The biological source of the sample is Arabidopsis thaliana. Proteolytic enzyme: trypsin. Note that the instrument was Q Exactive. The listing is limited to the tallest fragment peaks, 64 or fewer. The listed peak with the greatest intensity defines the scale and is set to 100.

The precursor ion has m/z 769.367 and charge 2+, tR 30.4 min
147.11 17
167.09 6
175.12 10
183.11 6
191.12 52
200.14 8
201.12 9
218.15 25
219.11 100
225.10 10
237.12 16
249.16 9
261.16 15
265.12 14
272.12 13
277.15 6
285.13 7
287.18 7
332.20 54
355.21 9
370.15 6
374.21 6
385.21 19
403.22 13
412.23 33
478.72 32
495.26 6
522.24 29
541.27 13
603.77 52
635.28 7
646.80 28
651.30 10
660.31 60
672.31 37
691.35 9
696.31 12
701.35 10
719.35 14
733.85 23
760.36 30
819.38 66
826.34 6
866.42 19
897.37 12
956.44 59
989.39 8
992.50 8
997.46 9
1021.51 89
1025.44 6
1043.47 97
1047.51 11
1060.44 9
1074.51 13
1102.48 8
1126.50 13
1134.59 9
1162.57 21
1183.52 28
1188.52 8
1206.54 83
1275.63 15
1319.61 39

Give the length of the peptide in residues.
The peptide is 13 residues long.

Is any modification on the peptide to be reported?
No reportable modification.

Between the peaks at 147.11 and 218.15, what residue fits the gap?
Gap 71.04: alanine (A), residue mass 71.04.

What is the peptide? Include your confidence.
* AFLYSHFMEGHAK [99%]

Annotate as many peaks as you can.
219.11 = b2; 1043.47 = y9; 1206.54 = y10; 819.38 = y7; 660.31 = y11 2+; 956.44 = y8; 332.20 = b3; 191.12 = a2; 603.77 = y10 2+; 1319.61 = y11; 672.31 = y6; 412.23 = y4; 478.72 = y8 2+; 760.36 = parent-H2O 2+; 522.24 = y9 2+; 1183.52 = b10; 218.15 = y2; 733.85 = y12 2+; 866.42 = b7; 147.11 = y1; 719.35 = b6; 541.27 = y5; 1126.50 = b9; 696.31 = b12 2+; 651.30 = y11-H2O 2+; 225.10 = internal SH; 201.12 = y2-NH3; 355.21 = y3; 997.46 = b8; 691.35 = a6; 249.16 = internal LY-CO; 200.14 = y2-H2O; 1188.52 = y10-H2O; 285.13 = internal HF; 277.15 = internal LY; 495.26 = b4

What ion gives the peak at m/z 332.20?
m/z: 332.20 | Ion: b3 | Description: the first 3 residues (AFL), charge 1+